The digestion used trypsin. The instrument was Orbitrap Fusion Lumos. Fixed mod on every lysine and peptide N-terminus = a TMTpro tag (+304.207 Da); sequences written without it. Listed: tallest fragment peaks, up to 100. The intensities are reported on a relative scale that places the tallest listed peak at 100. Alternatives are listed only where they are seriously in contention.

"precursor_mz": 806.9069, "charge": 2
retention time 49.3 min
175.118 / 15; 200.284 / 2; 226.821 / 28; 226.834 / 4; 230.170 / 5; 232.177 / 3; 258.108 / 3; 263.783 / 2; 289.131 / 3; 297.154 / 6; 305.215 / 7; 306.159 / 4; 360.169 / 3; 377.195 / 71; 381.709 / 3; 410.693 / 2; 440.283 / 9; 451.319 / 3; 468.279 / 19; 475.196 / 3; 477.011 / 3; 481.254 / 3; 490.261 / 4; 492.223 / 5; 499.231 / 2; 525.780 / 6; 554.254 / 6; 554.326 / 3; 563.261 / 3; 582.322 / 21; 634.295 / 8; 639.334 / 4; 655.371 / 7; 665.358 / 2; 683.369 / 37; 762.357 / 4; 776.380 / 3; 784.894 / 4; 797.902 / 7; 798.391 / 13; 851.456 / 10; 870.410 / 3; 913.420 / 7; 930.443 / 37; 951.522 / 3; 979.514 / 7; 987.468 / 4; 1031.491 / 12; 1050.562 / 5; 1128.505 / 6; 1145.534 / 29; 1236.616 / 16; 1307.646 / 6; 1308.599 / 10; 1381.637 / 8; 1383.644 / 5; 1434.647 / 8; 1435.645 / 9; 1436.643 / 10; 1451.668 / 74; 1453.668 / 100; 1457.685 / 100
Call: YNTPAQAADAMR
Confidence: confident
Modifications: only the fixed ones; Theoretical neutral mass: 1611.8000 Da; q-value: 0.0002; Order not shown by the fragments: P4-A5
Assignments: 175.118 [y1]; 258.108 [int. AAD]; 289.131 [y2-NH3]; 297.154 [int. PAQ]; 305.215 [intact tag]; 306.159 [y2]; 360.169 [y3-NH3]; 377.195 [y3]; 440.283 [a1]; 468.279 [b1]; 475.196 [y4-NH3]; 492.223 [y4]; 554.254 [int. PAQAAD]; 554.326 [a2]; 563.261 [y5]; 582.322 [b2]; 634.295 [y6]; 655.371 [a3]; 665.358 [b3-H2O]; 683.369 [b3]; 762.357 [y7]; 797.902 [prec-H2O^2]; 798.391 [prec-NH3^2]; 851.456 [b5]; 913.420 [y9-NH3]; 930.443 [y9]; 951.522 [a6]; 979.514 [b6]; 1031.491 [y10]; 1050.562 [b7]; 1128.505 [y11-NH3]; 1145.534 [y11]; 1236.616 [b9]; 1307.646 [b10]